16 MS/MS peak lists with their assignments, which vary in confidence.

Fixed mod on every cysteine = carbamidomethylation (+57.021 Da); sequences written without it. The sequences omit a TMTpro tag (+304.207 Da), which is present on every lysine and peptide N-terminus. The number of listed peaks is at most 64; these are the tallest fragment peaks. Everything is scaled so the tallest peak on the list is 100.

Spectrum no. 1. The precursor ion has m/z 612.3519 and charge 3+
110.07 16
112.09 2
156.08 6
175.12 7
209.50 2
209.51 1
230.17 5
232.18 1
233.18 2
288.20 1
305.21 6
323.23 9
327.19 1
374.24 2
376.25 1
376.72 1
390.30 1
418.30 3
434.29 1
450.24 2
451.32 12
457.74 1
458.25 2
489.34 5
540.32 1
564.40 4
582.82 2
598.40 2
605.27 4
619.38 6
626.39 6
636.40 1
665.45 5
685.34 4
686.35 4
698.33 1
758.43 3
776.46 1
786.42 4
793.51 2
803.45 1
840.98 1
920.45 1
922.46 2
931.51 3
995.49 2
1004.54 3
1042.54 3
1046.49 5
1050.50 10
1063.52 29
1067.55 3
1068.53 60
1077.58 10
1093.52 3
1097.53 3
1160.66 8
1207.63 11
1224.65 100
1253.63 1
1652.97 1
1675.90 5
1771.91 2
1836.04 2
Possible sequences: {"IAHCQQQTIK": "high"}
Precursor mass error: -2.3 ppm
Cleavages seen: 9 of 9
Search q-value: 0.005
Residues the ladder does not order: none
Assigned peaks: 451.32: y1, 564.40: y2, 665.45: y3, 793.51: y4, 418.30: b1, 489.34: b2, 626.39: b3, 786.42: b4, 457.74: b5²⁺, 1042.54: b6, 434.29: y1-NH3, 1253.63: b8-H2O, 390.30: a1, 598.40: a3, 758.43: a4, 110.07: H immonium, 305.21: whole tag, 458.25: b5²⁺ iso1

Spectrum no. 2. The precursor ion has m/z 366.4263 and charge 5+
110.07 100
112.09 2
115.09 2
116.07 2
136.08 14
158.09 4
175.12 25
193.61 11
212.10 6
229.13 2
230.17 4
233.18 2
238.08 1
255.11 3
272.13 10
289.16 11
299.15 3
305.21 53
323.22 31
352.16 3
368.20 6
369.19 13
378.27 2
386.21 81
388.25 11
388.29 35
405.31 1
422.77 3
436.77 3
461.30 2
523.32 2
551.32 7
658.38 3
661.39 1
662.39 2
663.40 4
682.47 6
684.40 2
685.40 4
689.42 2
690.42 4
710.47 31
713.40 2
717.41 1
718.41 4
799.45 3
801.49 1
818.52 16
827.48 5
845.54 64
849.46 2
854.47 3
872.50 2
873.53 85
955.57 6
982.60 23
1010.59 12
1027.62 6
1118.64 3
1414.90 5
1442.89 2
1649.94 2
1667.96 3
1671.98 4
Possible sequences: no reliable match

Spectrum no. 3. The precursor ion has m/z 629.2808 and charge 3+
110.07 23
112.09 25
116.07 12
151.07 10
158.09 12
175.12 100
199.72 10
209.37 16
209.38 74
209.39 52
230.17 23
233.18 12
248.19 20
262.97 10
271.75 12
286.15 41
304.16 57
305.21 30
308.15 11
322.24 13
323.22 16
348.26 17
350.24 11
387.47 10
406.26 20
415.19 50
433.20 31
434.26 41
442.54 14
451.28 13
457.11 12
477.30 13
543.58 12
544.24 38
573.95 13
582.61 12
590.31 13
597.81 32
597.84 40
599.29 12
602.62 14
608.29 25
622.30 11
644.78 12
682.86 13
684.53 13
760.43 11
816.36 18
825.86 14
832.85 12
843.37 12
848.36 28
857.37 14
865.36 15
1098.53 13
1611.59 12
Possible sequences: none found

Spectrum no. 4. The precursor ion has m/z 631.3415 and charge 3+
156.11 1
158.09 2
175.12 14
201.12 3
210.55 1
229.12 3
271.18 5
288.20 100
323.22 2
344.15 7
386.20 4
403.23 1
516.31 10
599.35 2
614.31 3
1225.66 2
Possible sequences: unassigned

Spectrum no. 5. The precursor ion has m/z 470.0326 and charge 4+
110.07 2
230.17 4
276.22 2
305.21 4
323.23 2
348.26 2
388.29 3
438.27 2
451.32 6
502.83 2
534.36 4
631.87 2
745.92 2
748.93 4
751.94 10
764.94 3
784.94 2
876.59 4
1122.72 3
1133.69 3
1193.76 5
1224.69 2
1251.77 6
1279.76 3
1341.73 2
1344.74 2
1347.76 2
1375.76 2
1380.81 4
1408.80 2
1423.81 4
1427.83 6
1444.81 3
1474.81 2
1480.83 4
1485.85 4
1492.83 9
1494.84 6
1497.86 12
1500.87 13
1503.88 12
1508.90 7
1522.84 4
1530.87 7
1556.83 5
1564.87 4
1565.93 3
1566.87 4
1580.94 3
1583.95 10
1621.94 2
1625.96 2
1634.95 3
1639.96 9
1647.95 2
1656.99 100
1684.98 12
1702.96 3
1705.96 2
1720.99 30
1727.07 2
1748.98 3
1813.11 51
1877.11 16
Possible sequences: {"RAKDAEM[+15.9949]K": "very low"}
Assigned peaks: 451.32: y1, 1279.76: b6, 534.36: y2-CH4SO, 1133.69: b5-NH3, 631.87: b6-NH3²⁺, 1408.80: b7-H2O, 1251.77: a6, 1877.11: prec, 305.21: whole tag

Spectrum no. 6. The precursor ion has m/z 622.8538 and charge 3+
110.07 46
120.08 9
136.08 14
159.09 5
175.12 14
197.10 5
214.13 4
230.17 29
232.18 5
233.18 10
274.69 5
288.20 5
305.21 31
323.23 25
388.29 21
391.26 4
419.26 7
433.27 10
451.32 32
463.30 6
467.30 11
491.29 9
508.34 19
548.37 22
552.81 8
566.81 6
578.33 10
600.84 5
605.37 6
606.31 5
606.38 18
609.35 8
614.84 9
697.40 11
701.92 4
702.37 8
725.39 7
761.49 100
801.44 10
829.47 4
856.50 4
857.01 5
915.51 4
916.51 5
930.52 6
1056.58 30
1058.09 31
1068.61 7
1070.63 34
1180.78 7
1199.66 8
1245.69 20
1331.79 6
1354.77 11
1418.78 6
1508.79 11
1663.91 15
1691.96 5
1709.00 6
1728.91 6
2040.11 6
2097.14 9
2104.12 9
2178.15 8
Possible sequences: unidentified

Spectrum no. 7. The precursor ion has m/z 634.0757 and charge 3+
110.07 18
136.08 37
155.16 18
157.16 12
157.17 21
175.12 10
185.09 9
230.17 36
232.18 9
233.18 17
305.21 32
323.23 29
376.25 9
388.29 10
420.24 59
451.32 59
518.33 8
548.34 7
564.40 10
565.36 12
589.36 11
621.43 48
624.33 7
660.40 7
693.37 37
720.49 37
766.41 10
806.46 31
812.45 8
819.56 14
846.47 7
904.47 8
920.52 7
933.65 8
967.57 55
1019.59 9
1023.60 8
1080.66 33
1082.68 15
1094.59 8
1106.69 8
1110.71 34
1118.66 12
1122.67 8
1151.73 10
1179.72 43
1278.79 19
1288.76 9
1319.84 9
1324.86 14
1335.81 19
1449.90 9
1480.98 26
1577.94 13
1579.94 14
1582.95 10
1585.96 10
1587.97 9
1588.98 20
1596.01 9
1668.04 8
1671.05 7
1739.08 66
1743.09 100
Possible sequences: unknown

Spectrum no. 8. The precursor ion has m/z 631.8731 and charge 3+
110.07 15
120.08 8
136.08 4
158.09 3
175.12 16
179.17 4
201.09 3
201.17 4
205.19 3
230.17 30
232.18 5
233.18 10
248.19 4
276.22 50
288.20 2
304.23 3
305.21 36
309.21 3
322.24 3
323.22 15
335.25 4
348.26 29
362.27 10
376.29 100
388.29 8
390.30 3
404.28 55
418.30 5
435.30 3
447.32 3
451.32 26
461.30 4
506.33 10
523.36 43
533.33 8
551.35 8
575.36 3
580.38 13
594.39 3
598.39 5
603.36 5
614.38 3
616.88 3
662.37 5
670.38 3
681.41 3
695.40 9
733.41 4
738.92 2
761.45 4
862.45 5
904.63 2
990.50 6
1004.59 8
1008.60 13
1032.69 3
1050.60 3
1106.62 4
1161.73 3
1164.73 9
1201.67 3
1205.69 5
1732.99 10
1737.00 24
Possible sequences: no reliable match

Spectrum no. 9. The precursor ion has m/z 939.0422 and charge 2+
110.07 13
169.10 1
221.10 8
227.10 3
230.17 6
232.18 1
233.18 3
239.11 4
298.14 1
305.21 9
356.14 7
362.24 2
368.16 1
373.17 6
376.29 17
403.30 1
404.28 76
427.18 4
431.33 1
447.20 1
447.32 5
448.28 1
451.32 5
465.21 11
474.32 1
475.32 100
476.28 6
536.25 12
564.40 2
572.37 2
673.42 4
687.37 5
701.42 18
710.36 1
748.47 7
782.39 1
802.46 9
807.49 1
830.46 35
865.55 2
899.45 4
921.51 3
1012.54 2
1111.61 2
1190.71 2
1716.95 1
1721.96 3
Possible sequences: no confident match

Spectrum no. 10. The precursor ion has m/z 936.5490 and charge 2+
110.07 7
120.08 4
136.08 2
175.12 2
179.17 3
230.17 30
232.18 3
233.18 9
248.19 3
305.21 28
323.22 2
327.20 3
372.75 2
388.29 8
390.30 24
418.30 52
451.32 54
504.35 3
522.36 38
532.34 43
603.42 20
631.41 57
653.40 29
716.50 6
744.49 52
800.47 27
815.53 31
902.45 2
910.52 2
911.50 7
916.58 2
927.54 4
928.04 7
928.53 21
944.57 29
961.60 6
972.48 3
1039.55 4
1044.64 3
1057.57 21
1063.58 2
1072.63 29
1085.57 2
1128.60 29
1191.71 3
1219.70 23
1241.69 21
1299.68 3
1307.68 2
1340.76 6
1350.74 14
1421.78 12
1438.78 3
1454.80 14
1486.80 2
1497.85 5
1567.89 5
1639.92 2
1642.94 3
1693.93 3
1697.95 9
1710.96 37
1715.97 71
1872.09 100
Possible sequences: {"INVLAEQFMAK": "high"}
Precursor mass error: -0.1 ppm
Cleavages seen: 10 of 10
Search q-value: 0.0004
Residues the ladder does not order: none
Assigned peaks: 451.32: y1, 522.36: y2, 653.40: y3, 800.47: y4, 928.53: y5, 1057.57: y6, 1128.60: y7, 1241.69: y8, 1340.76: y9, 1454.80: y10, 418.30: b1, 532.34: b2, 631.41: b3, 744.49: b4, 815.53: b5, 944.57: b6, 1072.63: b7, 1219.70: b8, 1350.74: b9, 1421.78: b10, 911.50: y5-NH3, 1039.55: y6-H2O, 390.30: a1, 504.35: a2, 603.42: a3, 716.50: a4, 916.58: a6, 1044.64: a7, 1191.71: a8, 927.54: prec-H2O²⁺, 928.04: prec-NH3²⁺, 1872.09: prec, 327.20: internal NVL, 120.08: F immonium, 305.21: whole tag

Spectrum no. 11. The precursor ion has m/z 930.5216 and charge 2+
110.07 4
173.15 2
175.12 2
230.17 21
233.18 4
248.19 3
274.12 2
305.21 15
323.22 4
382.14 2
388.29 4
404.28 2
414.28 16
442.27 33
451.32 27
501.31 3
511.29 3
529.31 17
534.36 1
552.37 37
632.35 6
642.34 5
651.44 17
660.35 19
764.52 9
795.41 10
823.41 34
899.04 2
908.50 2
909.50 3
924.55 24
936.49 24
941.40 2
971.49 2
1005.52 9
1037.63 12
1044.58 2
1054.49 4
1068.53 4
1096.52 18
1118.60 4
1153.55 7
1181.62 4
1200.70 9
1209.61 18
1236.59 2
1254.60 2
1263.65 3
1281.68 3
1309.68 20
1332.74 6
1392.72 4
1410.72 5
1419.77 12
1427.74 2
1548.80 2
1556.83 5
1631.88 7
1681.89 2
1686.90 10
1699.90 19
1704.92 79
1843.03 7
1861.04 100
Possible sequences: {"HSMYICLVTK": "high"}
Precursor mass error: -0.4 ppm
Cleavages seen: 9 of 9
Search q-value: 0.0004
Residues the ladder does not order: none
Assigned peaks: 451.32: y1, 552.37: y2, 651.44: y3, 764.52: y4, 924.55: y5, 1037.63: y6, 1200.70: y7, 442.27: b1, 529.31: b2, 660.35: b3, 823.41: b4, 936.49: b5, 1096.52: b6, 1209.61: b7, 534.36: y2-H2O, 511.29: b2-H2O, 642.34: b3-H2O, 414.28: a1, 501.31: a2, 632.35: a3, 795.41: a4, 908.50: a5, 1068.53: a6, 1181.62: a7, 274.12: internal IC, 382.14: internal SMY, 110.07: H immonium, 305.21: whole tag

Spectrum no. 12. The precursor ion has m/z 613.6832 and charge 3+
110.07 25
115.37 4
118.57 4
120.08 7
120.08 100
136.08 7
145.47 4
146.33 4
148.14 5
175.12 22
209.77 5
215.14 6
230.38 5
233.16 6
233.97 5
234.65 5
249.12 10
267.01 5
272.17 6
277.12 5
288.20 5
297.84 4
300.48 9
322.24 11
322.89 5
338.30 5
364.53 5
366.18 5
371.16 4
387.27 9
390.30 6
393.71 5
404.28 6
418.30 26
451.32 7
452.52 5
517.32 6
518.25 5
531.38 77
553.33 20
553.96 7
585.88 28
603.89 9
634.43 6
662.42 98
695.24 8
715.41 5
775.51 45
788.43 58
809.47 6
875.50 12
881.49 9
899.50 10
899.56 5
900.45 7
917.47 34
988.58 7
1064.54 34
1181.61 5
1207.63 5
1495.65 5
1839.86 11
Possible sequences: {"ILMIFEGTNEVLR": "high"}
Precursor mass error: -1.0 ppm
Cleavages seen: 9 of 12
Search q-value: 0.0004
Residues the ladder does not order: G7-E10
Assigned peaks: 175.12: y1, 288.20: y2, 387.27: y3, 788.43: y7, 917.47: y8, 1064.54: y9, 418.30: b1, 531.38: b2, 662.42: b3, 775.51: b4, 390.30: a1, 634.43: a3, 249.12: internal FE-CO, 277.12: internal FE, 120.08: F immonium

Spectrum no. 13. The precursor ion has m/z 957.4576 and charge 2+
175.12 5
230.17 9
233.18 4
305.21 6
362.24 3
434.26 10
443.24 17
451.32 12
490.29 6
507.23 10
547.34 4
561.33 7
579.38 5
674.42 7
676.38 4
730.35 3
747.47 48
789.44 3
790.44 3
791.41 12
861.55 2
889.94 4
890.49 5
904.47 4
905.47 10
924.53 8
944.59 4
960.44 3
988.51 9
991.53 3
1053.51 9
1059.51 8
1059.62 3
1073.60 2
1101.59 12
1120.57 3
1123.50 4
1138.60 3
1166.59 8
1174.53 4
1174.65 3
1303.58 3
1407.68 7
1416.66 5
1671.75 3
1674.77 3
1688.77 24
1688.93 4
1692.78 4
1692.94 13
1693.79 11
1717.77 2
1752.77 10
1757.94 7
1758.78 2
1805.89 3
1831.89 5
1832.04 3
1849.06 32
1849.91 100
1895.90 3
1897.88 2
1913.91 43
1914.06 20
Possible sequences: {"ELEDVTETADAM[+15.9949]NR": "fairly high"}
Precursor mass error: -0.1 ppm
Cleavages seen: 8 of 13
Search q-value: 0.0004
Residues the ladder does not order: V5-T6, T8-D10, A11-N13
Assigned peaks: 175.12: y1, 507.23: y4, 1123.50: y10, 434.26: b1, 547.34: b2, 676.38: b3, 791.41: b4, 991.53: b6, 1120.57: b7, 1407.68: b10, 443.24: y4-CH4SO, 730.35: y7-CH4SO, 960.44: y9-CH4SO, 1059.51: y10-CH4SO, 1174.53: y11-CH4SO, 1303.58: y12-CH4SO, 1416.66: y13-CH4SO, 1913.91: prec, 305.21: whole tag

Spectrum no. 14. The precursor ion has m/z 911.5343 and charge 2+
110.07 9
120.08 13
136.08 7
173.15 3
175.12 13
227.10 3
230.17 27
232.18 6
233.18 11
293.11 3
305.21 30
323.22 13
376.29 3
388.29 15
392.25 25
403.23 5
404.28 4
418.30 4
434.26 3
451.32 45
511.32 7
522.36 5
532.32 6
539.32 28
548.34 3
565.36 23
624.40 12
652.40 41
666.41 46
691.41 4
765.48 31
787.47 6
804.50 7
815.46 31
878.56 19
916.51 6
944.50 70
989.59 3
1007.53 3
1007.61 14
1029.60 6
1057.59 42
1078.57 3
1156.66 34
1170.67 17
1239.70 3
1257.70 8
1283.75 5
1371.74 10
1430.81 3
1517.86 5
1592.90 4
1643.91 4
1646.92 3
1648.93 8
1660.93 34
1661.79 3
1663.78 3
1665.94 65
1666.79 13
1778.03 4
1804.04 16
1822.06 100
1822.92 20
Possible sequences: {"SFLYEIVTNK": "high"}
Precursor mass error: +0.4 ppm
Cleavages seen: 9 of 9
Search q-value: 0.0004
Residues the ladder does not order: none
Assigned peaks: 451.32: y1, 565.36: y2, 666.41: y3, 765.48: y4, 878.56: y5, 1007.61: y6, 1170.67: y7, 1283.75: y8, 1430.81: y9, 392.25: b1, 539.32: b2, 652.40: b3, 815.46: b4, 944.50: b5, 1057.59: b6, 1156.66: b7, 1257.70: b8, 1371.74: b9, 548.34: y2-NH3, 989.59: y6-H2O, 1239.70: b8-H2O, 511.32: a2, 624.40: a3, 787.47: a4, 916.51: a5, 1029.60: a6, 1822.06: prec, 293.11: internal YE, 120.08: F immonium, 136.08: Y immonium, 305.21: whole tag

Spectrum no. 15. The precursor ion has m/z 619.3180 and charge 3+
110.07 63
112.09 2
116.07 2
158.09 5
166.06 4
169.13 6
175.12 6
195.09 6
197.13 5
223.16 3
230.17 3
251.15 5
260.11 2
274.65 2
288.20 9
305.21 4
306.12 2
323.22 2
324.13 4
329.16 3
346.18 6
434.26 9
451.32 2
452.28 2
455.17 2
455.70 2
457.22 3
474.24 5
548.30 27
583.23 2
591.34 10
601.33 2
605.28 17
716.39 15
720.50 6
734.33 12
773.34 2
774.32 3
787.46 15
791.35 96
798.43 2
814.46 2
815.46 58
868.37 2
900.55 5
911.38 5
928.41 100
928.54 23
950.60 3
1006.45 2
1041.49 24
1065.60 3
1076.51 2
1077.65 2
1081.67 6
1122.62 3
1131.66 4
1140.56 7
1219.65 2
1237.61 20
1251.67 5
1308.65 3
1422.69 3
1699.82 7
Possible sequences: {"ENAPVIHGEMQGGGR": "high"}
Precursor mass error: -0.5 ppm
Cleavages seen: 12 of 14
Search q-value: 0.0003
Residues the ladder does not order: none
Assigned peaks: 175.12: y1, 346.18: y4, 474.24: y5, 605.28: y6, 734.33: y7, 791.35: y8, 928.41: y9, 1041.49: y10, 1140.56: y11, 1237.61: y12, 1308.65: y13, 1422.69: y14, 434.26: b1, 548.30: b2, 716.39: b4, 815.46: b5, 928.54: b6, 1065.60: b7, 1122.62: b8, 1251.67: b9, 158.09: y1-NH3, 329.16: y4-NH3, 457.22: y5-NH3, 773.34: y8-H2O, 774.32: y8-NH3, 911.38: y9-NH3, 455.70: y9-H2O²⁺, 601.33: b3-H2O, 798.43: b5-NH3, 591.34: a3, 787.46: a5, 900.55: a6, 169.13: internal PV-CO, 195.09: internal HG, 197.13: internal PV, 223.16: internal IH-CO, 251.15: internal IH, 260.11: internal MQ, 306.12: internal HGE-H2O, 324.13: internal HGE, 455.17: internal HGEM, 110.07: H immonium, 112.09: R-NH3 immonium, 305.21: whole tag

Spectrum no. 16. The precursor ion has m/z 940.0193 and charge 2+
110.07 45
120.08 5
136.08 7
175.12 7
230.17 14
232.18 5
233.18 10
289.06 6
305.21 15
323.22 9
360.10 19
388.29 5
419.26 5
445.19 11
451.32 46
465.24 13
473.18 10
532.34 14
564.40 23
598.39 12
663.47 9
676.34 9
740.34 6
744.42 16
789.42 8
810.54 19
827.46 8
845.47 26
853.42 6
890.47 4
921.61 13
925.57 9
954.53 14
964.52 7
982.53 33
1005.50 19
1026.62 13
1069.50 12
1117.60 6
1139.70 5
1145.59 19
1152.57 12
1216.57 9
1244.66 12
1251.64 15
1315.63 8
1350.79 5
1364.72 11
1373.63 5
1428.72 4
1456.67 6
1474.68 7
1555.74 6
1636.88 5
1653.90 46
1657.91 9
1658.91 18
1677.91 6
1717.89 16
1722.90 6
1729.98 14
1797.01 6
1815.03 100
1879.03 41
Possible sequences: {"CM[+15.9949]QLTDFVLK": "high"}
Precursor mass error: +0.0 ppm
Cleavages seen: 8 of 9
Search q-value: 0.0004
Residues the ladder does not order: M2-Q3
Assigned peaks: 451.32: y1, 564.40: y2, 663.47: y3, 810.54: y4, 925.57: y5, 1026.62: y6, 1139.70: y7, 465.24: b1, 740.34: b3, 853.42: b4, 1069.50: b6, 1216.57: b7, 1315.63: b8, 1428.72: b9, 1350.79: y9-CH4SO, 676.34: b3-CH4SO, 789.42: b4-CH4SO, 890.47: b5-CH4SO, 1005.50: b6-CH4SO, 1152.57: b7-CH4SO, 1251.64: b8-CH4SO, 1364.72: b9-CH4SO, 1879.03: prec, 120.08: F immonium, 305.21: whole tag

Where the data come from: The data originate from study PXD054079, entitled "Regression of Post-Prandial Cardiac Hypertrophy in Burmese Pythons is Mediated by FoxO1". The sample was sourced from Python bivittatus. Proteins were digested with trypsin. Data were collected on Q Exactive HF-X. Fragment m/z values are singly charged equivalents where a charge could be assigned, and as recorded otherwise.